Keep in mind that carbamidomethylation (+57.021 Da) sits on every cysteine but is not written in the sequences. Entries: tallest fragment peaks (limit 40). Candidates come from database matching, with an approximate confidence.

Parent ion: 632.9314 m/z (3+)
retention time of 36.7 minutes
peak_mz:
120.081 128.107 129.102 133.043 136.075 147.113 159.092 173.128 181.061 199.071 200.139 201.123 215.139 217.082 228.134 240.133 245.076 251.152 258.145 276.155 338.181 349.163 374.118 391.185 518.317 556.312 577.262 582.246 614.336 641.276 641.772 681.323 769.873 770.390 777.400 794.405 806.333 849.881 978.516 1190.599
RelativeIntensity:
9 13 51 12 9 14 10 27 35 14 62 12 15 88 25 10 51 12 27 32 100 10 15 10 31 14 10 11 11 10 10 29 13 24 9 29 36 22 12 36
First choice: DEELEKDTMDNWDEK - secure
Mods: none | Precursor error: -0.4 ppm | Cleavages seen: 8 of 14 | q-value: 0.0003 | Protein's organism: Homo sapiens | Order not fixed by the main ion series: D1-E2, L4-E5, K6-M9, D10-N11
Matched peaks: 217.082 a2, 245.076 b2, 129.102 y1-H2O, 806.333 y6, 276.155 y2, 258.145 y2-H2O, 374.118 b3, 147.113 y1, 577.262 y4, 159.092 immonium W, 641.772 y10 2+ isotope, 391.185 y3, 641.276 y10 2+

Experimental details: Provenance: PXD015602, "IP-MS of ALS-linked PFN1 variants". Biological source: Homo sapiens. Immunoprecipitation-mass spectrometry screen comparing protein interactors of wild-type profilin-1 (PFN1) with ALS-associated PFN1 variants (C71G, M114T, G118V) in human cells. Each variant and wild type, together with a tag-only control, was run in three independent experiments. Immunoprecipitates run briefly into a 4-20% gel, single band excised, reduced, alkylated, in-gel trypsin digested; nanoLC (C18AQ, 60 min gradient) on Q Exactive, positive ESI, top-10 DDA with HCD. The sample: extract: immunoprecipitation of PFN1. Enzyme used for proteolysis: trypsin. Fragmentation by HCD; spectra measured on Q Exactive.